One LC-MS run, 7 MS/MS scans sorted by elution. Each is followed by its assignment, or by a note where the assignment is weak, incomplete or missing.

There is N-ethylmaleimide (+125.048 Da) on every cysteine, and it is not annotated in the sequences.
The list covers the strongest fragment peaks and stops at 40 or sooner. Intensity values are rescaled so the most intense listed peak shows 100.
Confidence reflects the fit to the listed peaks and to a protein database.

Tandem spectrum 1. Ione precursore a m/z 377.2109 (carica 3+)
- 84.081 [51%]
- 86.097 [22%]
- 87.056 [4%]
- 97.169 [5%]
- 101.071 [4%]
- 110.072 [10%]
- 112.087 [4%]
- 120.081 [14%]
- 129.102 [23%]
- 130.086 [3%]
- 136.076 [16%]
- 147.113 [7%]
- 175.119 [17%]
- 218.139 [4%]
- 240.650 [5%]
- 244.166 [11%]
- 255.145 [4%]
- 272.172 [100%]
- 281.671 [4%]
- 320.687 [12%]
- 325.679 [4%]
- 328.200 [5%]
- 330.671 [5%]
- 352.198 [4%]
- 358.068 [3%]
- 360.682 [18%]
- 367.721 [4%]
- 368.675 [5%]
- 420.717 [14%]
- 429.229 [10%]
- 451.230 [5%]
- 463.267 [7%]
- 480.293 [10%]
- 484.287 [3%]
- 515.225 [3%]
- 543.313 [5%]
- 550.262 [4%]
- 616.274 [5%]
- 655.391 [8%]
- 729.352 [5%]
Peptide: KLTHVYDPR with an M+1 precursor
Match confidence: 0.98
Competing matches: none
Modified residues: none | Elemental formula: C51H81N15O14
Peak annotations:
- 84.081 [51%] (imm(K-NH3))
- 86.097 [22%] (imm(L/I))
- 87.056 [4%] (?)
- 97.169 [5%] (?)
- 101.071 [4%] (?)
- 110.072 [10%] (imm(H))
- 112.087 [4%] (imm(R-NH3))
- 120.081 [14%] (?)
- 129.102 [23%] (?)
- 130.086 [3%] (?)
- 136.076 [16%] (imm(Y))
- 147.113 [7%] (?)
- 175.119 [17%] (y1)
- 218.139 [4%] (?)
- 240.650 [5%] (b4^2)
- 244.166 [11%] (?)
- 255.145 [4%] (y2-NH3)
- 272.172 [100%] (y2)
- 281.671 [4%] (b5-NH3^2)
- 320.687 [12%] (?)
- 325.679 [4%] (?)
- 328.200 [5%] (?)
- 330.671 [5%] (?)
- 352.198 [4%] (internal LTH)
- 358.068 [3%] (?)
- 360.682 [18%] (?)
- 367.721 [4%] (?)
- 368.675 [5%] (?)
- 420.717 [14%] (b7-NH3^2)
- 429.229 [10%] (b7^2)
- 451.230 [5%] (?)
- 463.267 [7%] (b4-NH3)
- 480.293 [10%] (b4)
- 484.287 [3%] (?)
- 515.225 [3%] (internal HVYD)
- 543.313 [5%] (?)
- 550.262 [4%] (y4)
- 616.274 [5%] (?)
- 655.391 [8%] (?)
- 729.352 [5%] (?)

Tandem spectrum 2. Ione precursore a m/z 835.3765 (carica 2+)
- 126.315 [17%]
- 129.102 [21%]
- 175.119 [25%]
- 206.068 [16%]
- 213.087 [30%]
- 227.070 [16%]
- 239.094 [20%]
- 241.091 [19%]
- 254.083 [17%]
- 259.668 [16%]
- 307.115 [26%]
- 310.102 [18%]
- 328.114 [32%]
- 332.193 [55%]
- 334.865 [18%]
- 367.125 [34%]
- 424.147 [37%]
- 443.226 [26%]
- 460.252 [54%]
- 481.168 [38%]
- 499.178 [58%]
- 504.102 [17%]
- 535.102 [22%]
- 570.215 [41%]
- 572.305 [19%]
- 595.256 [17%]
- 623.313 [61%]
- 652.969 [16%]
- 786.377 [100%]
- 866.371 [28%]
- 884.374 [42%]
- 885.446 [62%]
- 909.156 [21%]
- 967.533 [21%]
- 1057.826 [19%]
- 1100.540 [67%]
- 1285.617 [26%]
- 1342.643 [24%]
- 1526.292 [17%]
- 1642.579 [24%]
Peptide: (+26)-EGDGGGASQVYYQNAK
Match confidence: 0.80
Competing matches: anything else - 0.20
Peak annotations:
- 126.315 [17%] (?)
- 129.102 [21%] (y1-H2O)
- 175.119 [25%] (?)
- 206.068 [16%] (?)
- 213.087 [30%] (b2)
- 227.070 [16%] (?)
- 239.094 [20%] (?)
- 241.091 [19%] (?)
- 254.083 [17%] (?)
- 259.668 [16%] (?)
- 307.115 [26%] (?)
- 310.102 [18%] (b3-H2O)
- 328.114 [32%] (b3)
- 332.193 [55%] (y3)
- 334.865 [18%] (?)
- 367.125 [34%] (b4-H2O)
- 424.147 [37%] (b5-H2O)
- 443.226 [26%] (y4-NH3)
- 460.252 [54%] (y4)
- 481.168 [38%] (b6-H2O)
- 499.178 [58%] (b6)
- 504.102 [17%] (?)
- 535.102 [22%] (?)
- 570.215 [41%] (b7)
- 572.305 [19%] (?)
- 595.256 [17%] (?)
- 623.313 [61%] (y5)
- 652.969 [16%] (?)
- 786.377 [100%] (y6)
- 866.371 [28%] (b10-H2O)
- 884.374 [42%] (b10)
- 885.446 [62%] (y7)
- 909.156 [21%] (?)
- 967.533 [21%] (?)
- 1057.826 [19%] (?)
- 1100.540 [67%] (y9)
- 1285.617 [26%] (y12)
- 1342.643 [24%] (y13)
- 1526.292 [17%] (?)
- 1642.579 [24%] (?)

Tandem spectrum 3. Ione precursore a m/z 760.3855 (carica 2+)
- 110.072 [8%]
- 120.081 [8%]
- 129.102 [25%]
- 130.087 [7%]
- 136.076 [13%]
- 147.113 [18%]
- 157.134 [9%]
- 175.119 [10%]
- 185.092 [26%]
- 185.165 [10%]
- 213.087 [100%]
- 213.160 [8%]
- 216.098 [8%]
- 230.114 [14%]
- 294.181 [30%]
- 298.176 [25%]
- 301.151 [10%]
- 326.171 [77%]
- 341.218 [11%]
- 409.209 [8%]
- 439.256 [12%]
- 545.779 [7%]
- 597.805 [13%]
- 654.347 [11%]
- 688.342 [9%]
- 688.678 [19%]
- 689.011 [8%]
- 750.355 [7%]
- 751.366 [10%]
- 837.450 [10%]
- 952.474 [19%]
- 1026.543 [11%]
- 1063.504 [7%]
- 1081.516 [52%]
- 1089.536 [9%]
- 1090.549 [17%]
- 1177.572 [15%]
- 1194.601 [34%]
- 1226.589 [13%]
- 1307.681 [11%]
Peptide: (+26)-DALIEDQTAKDFK
Match confidence: 0.85
Competing matches: anything else - 0.15
Modified residues: an acetaldehyde adduct on the N-terminus | Mass error: -0.1 ppm | Protein: Fatty acid synthase (FASN1, B7Z001) | Protein's organism: Drosophila melanogaster
Peak annotations:
- 110.072 [8%] (?)
- 120.081 [8%] (imm(F))
- 129.102 [25%] (y1-H2O)
- 130.087 [7%] (y1-NH3)
- 136.076 [13%] (?)
- 147.113 [18%] (y1)
- 157.134 [9%] (?)
- 175.119 [10%] (?)
- 185.092 [26%] (a2)
- 185.165 [10%] (?)
- 213.087 [100%] (b2)
- 213.160 [8%] (?)
- 216.098 [8%] (?)
- 230.114 [14%] (internal QT)
- 294.181 [30%] (y2)
- 298.176 [25%] (a3)
- 301.151 [10%] (internal QTA)
- 326.171 [77%] (b3)
- 341.218 [11%] (?)
- 409.209 [8%] (y3)
- 439.256 [12%] (b4)
- 545.779 [7%] (?)
- 597.805 [13%] (y10^2)
- 654.347 [11%] (y11^2)
- 688.342 [9%] (?)
- 688.678 [19%] (?)
- 689.011 [8%] (?)
- 750.355 [7%] (?)
- 751.366 [10%] (?)
- 837.450 [10%] (y7)
- 952.474 [19%] (y8)
- 1026.543 [11%] (?)
- 1063.504 [7%] (y9-H2O)
- 1081.516 [52%] (y9)
- 1089.536 [9%] (?)
- 1090.549 [17%] (?)
- 1177.572 [15%] (y10-NH3)
- 1194.601 [34%] (y10)
- 1226.589 [13%] (b11)
- 1307.681 [11%] (y11)

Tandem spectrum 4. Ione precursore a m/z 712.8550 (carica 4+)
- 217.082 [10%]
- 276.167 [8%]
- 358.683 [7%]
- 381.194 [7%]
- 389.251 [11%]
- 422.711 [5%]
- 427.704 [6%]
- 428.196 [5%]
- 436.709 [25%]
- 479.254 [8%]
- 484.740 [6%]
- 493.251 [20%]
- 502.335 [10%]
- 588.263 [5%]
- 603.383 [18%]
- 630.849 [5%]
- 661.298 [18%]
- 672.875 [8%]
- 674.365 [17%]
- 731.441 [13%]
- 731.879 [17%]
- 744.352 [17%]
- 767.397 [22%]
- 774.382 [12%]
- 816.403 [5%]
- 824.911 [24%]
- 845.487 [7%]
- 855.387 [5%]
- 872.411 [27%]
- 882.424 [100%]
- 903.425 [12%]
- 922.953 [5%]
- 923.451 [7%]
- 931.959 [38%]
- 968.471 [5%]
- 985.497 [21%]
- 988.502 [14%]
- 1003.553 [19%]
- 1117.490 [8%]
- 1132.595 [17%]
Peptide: TDDKQGVQLVDDADSKEGTNGATLITR with an M+1 precursor
Match confidence: 0.99
Competing matches: none
Modified residues: none | Elemental formula: C116H195N35O48 | Protein: Glycerol-3-phosphate acyltransferase 4, isoform D (Gpat4, A0A0B4LGJ9) | Protein's organism: Drosophila melanogaster
Peak annotations:
- 217.082 [10%] (b2)
- 276.167 [8%] (y2)
- 358.683 [7%] (?)
- 381.194 [7%] (?)
- 389.251 [11%] (y3)
- 422.711 [5%] (?)
- 427.704 [6%] (b8-H2O^2)
- 428.196 [5%] (b8-NH3^2)
- 436.709 [25%] (b8^2)
- 479.254 [8%] (?)
- 484.740 [6%] (b9-NH3^2)
- 493.251 [20%] (b9^2)
- 502.335 [10%] (y4)
- 588.263 [5%] (b5)
- 603.383 [18%] (y5)
- 630.849 [5%] (y12^2)
- 661.298 [18%] (?)
- 672.875 [8%] (?)
- 674.365 [17%] (y13^2)
- 731.441 [13%] (y7)
- 731.879 [17%] (y14^2)
- 744.352 [17%] (b7)
- 767.397 [22%] (y15^2)
- 774.382 [12%] (?)
- 816.403 [5%] (y16-NH3^2)
- 824.911 [24%] (y16^2)
- 845.487 [7%] (y8)
- 855.387 [5%] (b8-NH3)
- 872.411 [27%] (b8)
- 882.424 [100%] (y17^2)
- 903.425 [12%] (?)
- 922.953 [5%] (y18-H2O^2)
- 923.451 [7%] (y18-NH3^2)
- 931.959 [38%] (y18^2)
- 968.471 [5%] (b9-NH3)
- 985.497 [21%] (b9)
- 988.502 [14%] (y19^2)
- 1003.553 [19%] (y10)
- 1117.490 [8%] (?)
- 1132.595 [17%] (y11)

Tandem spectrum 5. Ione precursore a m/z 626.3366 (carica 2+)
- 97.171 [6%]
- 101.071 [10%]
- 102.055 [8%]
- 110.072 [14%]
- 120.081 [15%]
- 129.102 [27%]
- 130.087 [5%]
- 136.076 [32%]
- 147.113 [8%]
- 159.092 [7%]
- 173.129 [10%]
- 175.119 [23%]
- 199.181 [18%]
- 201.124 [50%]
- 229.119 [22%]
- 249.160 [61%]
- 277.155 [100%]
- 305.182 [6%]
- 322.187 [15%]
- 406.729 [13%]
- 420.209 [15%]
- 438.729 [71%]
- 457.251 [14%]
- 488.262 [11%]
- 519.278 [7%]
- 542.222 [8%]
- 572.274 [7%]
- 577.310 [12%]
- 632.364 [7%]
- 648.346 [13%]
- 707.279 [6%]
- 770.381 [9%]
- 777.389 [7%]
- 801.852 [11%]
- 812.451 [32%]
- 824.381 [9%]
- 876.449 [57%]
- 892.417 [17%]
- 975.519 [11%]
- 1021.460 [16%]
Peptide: YLVPM(ox)LVN(deam)GTK
Match confidence: 0.98
Competing matches: none
Modified residues: oxidation on M5 and deamidation on N8 | Elemental formula: C57H94N12O17S | Mass error: +0.5 ppm | Protein: Lethal (3) 80Fj, isoform A (l(3)80Fj, Q7PLL6) | Protein's organism: Drosophila melanogaster
Peak annotations:
- 97.171 [6%] (?)
- 101.071 [10%] (?)
- 102.055 [8%] (?)
- 110.072 [14%] (?)
- 120.081 [15%] (?)
- 129.102 [27%] (y1-H2O)
- 130.087 [5%] (y1-NH3)
- 136.076 [32%] (imm(Y))
- 147.113 [8%] (y1)
- 159.092 [7%] (?)
- 173.129 [10%] (?)
- 175.119 [23%] (?)
- 199.181 [18%] (?)
- 201.124 [50%] (?)
- 229.119 [22%] (?)
- 249.160 [61%] (a2)
- 277.155 [100%] (b2)
- 305.182 [6%] (y3)
- 322.187 [15%] (?)
- 406.729 [13%] (y8-CH4SO^2)
- 420.209 [15%] (y4)
- 438.729 [71%] (y8^2)
- 457.251 [14%] (internal LVPM(ox))
- 488.262 [11%] (y9^2)
- 519.278 [7%] (y5)
- 542.222 [8%] (?)
- 572.274 [7%] (internal PM(ox)LVN(deam))
- 577.310 [12%] (?)
- 632.364 [7%] (y6)
- 648.346 [13%] (?)
- 707.279 [6%] (?)
- 770.381 [9%] (?)
- 777.389 [7%] (?)
- 801.852 [11%] (?)
- 812.451 [32%] (y8-CH4SO)
- 824.381 [9%] (?)
- 876.449 [57%] (y8)
- 892.417 [17%] (?)
- 975.519 [11%] (y9)
- 1021.460 [16%] (?)

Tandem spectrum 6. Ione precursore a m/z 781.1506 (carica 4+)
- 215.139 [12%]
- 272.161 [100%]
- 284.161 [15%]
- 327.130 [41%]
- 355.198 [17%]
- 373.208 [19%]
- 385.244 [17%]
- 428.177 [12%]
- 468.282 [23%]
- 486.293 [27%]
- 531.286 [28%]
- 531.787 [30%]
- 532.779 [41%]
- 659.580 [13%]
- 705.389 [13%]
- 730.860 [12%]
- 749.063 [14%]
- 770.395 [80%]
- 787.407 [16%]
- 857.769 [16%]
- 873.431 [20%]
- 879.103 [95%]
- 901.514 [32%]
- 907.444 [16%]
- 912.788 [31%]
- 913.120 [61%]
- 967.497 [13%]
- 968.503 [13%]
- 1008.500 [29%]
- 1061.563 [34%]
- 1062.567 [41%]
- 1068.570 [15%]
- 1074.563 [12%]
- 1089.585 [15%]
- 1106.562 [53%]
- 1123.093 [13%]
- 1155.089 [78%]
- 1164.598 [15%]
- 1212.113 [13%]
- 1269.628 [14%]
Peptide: SLALTPDNPPVWQQLSM(ox)HSTPVSESVKR with an M+1 precursor
Match confidence: 0.85
Competing matches: anything else - 0.15
Modified residues: oxidation on M17 | Elemental formula: C136H218N38O44S
Peak annotations:
- 215.139 [12%] (internal LT)
- 272.161 [100%] (b3)
- 284.161 [15%] (internal PVS)
- 327.130 [41%] (internal PDN)
- 355.198 [17%] (?)
- 373.208 [19%] (?)
- 385.244 [17%] (b4)
- 428.177 [12%] (internal TPDN)
- 468.282 [23%] (b5-H2O)
- 486.293 [27%] (b5)
- 531.286 [28%] (?)
- 531.787 [30%] (?)
- 532.779 [41%] (?)
- 659.580 [13%] (?)
- 705.389 [13%] (y6)
- 730.860 [12%] (y13^2)
- 749.063 [14%] (?)
- 770.395 [80%] (y20^3)
- 787.407 [16%] (y14^2)
- 857.769 [16%] (?)
- 873.431 [20%] (?)
- 879.103 [95%] (y23^3)
- 901.514 [32%] (y8)
- 907.444 [16%] (?)
- 912.788 [31%] (y24^3)
- 913.120 [61%] (y24^3 M+1)
- 967.497 [13%] (?)
- 968.503 [13%] (?)
- 1008.500 [29%] (y17^2)
- 1061.563 [34%] (?)
- 1062.567 [41%] (?)
- 1068.570 [15%] (?)
- 1074.563 [12%] (y19-CH4SO^2)
- 1089.585 [15%] (y10)
- 1106.562 [53%] (y19^2)
- 1123.093 [13%] (y20-CH4SO^2)
- 1155.089 [78%] (y20^2)
- 1164.598 [15%] (?)
- 1212.113 [13%] (y21^2)
- 1269.628 [14%] (y22^2)

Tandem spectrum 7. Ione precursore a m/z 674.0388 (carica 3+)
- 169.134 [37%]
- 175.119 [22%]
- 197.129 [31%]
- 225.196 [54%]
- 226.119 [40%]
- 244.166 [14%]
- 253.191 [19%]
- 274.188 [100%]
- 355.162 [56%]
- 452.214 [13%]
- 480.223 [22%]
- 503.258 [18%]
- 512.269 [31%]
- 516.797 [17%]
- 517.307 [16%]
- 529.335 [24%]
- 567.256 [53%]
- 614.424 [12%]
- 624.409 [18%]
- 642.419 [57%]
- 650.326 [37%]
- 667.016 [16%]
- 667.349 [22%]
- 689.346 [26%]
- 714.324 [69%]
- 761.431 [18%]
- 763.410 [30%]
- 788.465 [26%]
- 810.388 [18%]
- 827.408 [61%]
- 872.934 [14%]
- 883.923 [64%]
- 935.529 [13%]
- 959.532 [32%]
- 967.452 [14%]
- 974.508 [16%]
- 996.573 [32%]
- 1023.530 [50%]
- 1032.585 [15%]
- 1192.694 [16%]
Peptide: SKISIIPQEPVLFSGTM(ox)R with an M+1 precursor
Match confidence: 0.90
Competing matches: none
Modified residues: oxidation on M17 | Elemental formula: C90H151N23O27S
Peak annotations:
- 169.134 [37%] (internal PV-CO)
- 175.119 [22%] (y1)
- 197.129 [31%] (internal PV)
- 225.196 [54%] (?)
- 226.119 [40%] (internal PQ)
- 244.166 [14%] (?)
- 253.191 [19%] (?)
- 274.188 [100%] (?)
- 355.162 [56%] (internal PQE)
- 452.214 [13%] (internal PQEP)
- 480.223 [22%] (y4)
- 503.258 [18%] (y5-CH4SO)
- 512.269 [31%] (y9^2)
- 516.797 [17%] (?)
- 517.307 [16%] (?)
- 529.335 [24%] (b5)
- 567.256 [53%] (y5)
- 614.424 [12%] (a6)
- 624.409 [18%] (b6-H2O)
- 642.419 [57%] (b6)
- 650.326 [37%] (y6-CH4SO)
- 667.016 [16%] (?)
- 667.349 [22%] (?)
- 689.346 [26%] (y12^2)
- 714.324 [69%] (y6)
- 761.431 [18%] (b14-H2O^2)
- 763.410 [30%] (y7-CH4SO)
- 788.465 [26%] (?)
- 810.388 [18%] (y7-NH3)
- 827.408 [61%] (y7)
- 872.934 [14%] (?)
- 883.923 [64%] (?)
- 935.529 [13%] (?)
- 959.532 [32%] (y9-CH4SO)
- 967.452 [14%] (?)
- 974.508 [16%] (?)
- 996.573 [32%] (b9)
- 1023.530 [50%] (y9)
- 1032.585 [15%] (?)
- 1192.694 [16%] (b11)

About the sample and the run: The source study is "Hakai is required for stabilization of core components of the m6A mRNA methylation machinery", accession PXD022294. Taxonomy: Drosophila melanogaster. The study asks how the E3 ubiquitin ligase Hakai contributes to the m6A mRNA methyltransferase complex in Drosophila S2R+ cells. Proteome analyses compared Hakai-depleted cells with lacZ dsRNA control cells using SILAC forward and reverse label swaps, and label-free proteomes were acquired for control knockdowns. The sample: strain: S2R+; material: cells; genotype: control knockdown (lacZ dsRNA). The proteins had been digested by trypsin. Mass spectrometer Q Exactive Plus, fragmentation HCD.